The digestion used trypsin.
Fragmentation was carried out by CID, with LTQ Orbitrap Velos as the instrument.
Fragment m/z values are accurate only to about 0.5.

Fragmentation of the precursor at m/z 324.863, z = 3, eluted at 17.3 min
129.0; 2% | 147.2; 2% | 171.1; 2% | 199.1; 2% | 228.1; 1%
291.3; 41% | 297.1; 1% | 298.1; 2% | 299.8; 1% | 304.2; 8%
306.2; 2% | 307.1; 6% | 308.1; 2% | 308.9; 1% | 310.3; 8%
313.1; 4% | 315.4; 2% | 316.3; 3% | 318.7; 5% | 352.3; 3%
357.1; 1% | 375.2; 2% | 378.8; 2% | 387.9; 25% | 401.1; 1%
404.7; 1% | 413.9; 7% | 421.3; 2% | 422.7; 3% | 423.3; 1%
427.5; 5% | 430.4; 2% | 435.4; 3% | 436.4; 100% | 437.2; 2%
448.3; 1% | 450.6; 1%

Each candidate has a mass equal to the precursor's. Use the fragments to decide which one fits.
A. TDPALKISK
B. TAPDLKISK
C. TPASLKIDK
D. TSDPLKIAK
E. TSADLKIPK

C
b and y ions matched to peaks: 4 for A, 5 for B, 10 for C, 5 for D and 7 for E.

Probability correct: 99%
Marked peaks:
mz,ion
352.3,y6²⁺
387.9,y7²⁺
436.4,y8²⁺
413.9,b8²⁺
171.1,a2